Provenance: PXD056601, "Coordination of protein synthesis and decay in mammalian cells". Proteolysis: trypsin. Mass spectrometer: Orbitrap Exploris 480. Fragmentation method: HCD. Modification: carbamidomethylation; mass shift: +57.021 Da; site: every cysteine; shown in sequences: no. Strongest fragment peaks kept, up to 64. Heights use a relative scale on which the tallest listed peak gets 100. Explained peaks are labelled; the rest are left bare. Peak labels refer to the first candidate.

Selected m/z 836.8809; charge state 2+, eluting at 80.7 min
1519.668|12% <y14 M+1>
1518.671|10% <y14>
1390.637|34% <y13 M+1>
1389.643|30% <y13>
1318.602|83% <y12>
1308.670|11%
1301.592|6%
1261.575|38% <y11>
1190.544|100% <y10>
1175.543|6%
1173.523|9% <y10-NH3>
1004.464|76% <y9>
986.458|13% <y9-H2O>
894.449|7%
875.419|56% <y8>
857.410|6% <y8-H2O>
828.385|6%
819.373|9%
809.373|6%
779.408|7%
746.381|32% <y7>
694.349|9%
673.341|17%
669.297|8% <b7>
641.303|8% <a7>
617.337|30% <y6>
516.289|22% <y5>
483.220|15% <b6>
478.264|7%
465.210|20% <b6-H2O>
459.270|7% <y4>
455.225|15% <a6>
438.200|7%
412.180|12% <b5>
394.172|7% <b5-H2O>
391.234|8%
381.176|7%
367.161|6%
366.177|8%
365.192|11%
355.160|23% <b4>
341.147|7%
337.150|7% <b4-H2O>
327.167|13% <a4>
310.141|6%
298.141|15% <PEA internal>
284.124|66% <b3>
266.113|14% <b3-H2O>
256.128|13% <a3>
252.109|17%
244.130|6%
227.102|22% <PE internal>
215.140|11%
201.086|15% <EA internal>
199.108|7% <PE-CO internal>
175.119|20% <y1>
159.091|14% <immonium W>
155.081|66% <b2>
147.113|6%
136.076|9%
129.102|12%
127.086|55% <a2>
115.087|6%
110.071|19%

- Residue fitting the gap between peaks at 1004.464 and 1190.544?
  Taking the difference yields 186.080, in agreement with tryptophan (W), residue mass 186.079.

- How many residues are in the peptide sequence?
  It has 16 residues.

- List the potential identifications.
  GPEAGAWEEETGGLNR
Confidence: 99%

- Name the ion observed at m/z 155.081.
  It is b2 at m/z 155.081: the first 2 residues (GP), charge 1+.

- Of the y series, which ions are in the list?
  y1, y4, y5, y6, y7, y8, y9, y10, y11, y12, y13 and y14.

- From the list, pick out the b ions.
  b2, b3, b4, b5, b6 and b7.

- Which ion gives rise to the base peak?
  m/z 1190.544 is due to y10, that is, the last 10 residues (WEEETGGLNR), charge 1+.